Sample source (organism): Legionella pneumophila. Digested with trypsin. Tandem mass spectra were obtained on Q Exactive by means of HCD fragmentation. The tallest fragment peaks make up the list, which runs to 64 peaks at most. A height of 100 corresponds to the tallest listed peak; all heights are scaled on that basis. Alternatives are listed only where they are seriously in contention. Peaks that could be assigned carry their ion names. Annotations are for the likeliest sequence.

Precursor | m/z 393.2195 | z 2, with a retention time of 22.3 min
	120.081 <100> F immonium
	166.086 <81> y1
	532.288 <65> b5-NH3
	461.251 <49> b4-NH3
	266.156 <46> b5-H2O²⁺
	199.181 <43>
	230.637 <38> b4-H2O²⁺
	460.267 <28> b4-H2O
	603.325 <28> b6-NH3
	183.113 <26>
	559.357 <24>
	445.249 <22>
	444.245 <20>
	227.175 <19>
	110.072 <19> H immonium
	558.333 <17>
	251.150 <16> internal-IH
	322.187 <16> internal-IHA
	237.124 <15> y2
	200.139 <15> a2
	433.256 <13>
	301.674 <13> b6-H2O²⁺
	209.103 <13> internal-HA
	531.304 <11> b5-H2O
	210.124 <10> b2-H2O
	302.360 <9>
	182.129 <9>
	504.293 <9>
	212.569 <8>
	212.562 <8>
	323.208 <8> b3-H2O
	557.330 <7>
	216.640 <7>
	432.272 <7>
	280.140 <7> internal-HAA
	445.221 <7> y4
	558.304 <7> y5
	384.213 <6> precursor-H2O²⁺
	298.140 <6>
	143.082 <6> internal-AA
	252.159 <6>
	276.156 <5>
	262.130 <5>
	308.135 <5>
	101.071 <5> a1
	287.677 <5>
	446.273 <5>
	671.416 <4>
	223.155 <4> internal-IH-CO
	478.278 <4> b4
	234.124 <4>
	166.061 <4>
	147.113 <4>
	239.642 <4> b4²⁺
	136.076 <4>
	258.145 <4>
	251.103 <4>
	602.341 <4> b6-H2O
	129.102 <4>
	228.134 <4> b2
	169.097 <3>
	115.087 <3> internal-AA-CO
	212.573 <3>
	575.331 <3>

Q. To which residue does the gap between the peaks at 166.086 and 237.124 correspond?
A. A gap of 71.038 fits alanine (A), residue mass 71.037.

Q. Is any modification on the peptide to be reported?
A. No reportable modification.

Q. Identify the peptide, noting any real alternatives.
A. QVIHAAF (95%)

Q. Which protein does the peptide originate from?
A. Periplasmic chaperone PpiD (JBJ86_07665, A0AAN5PJ34), residues 441 to 447; the same sequence is also encoded elsewhere (other genes: 5).

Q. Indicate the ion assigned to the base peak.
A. Peak m/z 120.081 -> F immonium: the immonium ion of phenylalanine.

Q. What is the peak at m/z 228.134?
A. The ion observed at m/z 228.134 is b2. It represents the first 2 residues (QV), charge 1+.